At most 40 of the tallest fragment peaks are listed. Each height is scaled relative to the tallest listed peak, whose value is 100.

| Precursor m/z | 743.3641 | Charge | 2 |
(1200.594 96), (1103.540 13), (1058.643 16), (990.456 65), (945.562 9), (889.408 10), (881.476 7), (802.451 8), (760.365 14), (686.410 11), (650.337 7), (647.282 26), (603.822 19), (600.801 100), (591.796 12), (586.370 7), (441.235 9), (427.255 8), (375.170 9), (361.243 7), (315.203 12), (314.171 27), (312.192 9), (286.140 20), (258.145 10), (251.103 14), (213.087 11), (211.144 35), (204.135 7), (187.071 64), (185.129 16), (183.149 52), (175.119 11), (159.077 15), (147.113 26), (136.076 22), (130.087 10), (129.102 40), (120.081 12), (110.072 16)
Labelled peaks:
147.113,y1+ +K
375.170,y2+ +C(nem)
647.282,y5+ +GSQ
760.365,y6+ +I
889.408,y7+ +E
990.456,y8+ +T
1103.540,y9+ +I
1200.594,y10+ +P
600.801,y10++
650.337,y11++ +V
187.071,b2+ +DA
286.140,b3+ +V
129.102,y1-H2O+
130.087,y1-NH3+
591.796,y10-H2O++
159.077,a2+
258.145,a3+
183.149,int. PI-CO
211.144,int. PI
312.192,int. PIT
441.235,int. PITE
Ranked matches:
#1 DAVPITEIGSQC(nem)K (confidence 99%)
Modified residues: N-ethylmaleimide on C12; Elemental formula: C63H104N16O23S; Monoisotopic mass: 1484.7181 Da; Share of listed intensity explained: 73%; Neutral mass: 1484.714 Da; Stretches of unproven order: D1-A2, G9-Q11

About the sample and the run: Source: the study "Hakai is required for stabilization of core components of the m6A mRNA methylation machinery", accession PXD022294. Species of origin: Drosophila melanogaster. Sample details: strain: S2R+; material: cells; genotype: control knockdown (lacZ dsRNA). Proteolytic enzyme: trypsin. Precursors were fragmented using HCD; instrument: Q Exactive Plus.